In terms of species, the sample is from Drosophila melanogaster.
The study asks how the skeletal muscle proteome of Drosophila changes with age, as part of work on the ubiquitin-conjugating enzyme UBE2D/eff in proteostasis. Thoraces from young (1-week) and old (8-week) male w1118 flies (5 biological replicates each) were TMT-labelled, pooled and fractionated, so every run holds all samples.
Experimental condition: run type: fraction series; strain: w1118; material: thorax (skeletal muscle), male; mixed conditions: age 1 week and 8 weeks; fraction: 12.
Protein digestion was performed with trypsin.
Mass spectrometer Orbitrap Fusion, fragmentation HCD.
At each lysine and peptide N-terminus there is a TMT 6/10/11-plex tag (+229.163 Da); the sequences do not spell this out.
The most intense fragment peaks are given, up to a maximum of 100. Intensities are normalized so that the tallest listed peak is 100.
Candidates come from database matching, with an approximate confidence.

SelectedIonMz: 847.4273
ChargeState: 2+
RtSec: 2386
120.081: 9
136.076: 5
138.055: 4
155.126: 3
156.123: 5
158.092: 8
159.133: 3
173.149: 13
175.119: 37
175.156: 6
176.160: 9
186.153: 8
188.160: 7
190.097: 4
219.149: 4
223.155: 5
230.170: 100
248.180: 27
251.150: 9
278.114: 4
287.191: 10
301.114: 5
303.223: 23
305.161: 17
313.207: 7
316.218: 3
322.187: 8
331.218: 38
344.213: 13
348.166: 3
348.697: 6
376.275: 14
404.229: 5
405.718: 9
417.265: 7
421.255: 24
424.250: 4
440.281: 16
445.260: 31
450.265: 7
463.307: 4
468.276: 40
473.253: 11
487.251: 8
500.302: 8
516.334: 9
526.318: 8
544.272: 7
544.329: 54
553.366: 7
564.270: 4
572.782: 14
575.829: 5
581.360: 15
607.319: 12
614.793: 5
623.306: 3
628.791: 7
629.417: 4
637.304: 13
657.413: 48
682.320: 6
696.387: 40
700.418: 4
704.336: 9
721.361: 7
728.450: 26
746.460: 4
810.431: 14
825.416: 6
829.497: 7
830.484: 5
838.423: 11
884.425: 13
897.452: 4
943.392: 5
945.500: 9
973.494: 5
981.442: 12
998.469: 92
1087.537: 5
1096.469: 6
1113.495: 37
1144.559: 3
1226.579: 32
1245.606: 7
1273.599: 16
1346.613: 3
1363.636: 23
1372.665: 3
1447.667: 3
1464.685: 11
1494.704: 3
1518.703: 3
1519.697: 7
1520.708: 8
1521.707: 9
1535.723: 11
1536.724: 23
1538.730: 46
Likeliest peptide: THLDNYNGEVFR
ID confidence: confident
Mass error: -1.3 ppm
Intensity explained: 59%
Cleavages seen: 11 of 11
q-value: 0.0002
Assignments: 120.08: imm. F | 136.08: imm. Y | 158.09: y1-NH3 | 175.12: y1 | 223.16: int(HL-CO) | 230.17: tag ion | 251.15: int(HL) | 278.11: int(NY) | 301.11: int(NGE) | 303.22: a1 | 305.16: y2-NH3 | 322.19: y2 | 331.22: b1 | 404.23: y3-NH3 | 421.26: y3 | 440.28: a2 | 450.27: b2-H2O | 468.28: b2 | 487.25: b6++ | 544.27: b7++ | 553.37: a3 | 564.27: b8-NH3++ | 572.78: b8++ | 581.36: b3 | 607.32: y5 | 628.79: b9-NH3++ | 637.30: b9++ | 682.32: y11++ | 696.39: b4 | 704.34: y6-NH3 | 721.36: y6 | 810.43: b5 | 838.42: precursor-H2O++ | 884.43: y7 | 945.50: a6 | 973.49: b6 | 981.44: y8-NH3 | 998.47: y8 | 1087.54: b7 | 1096.47: y9-NH3 | 1113.50: y9 | 1144.56: b8 | 1226.58: y10 | 1245.61: a9 | 1273.60: b9 | 1346.61: y11-NH3 | 1363.64: y11 | 1372.67: b10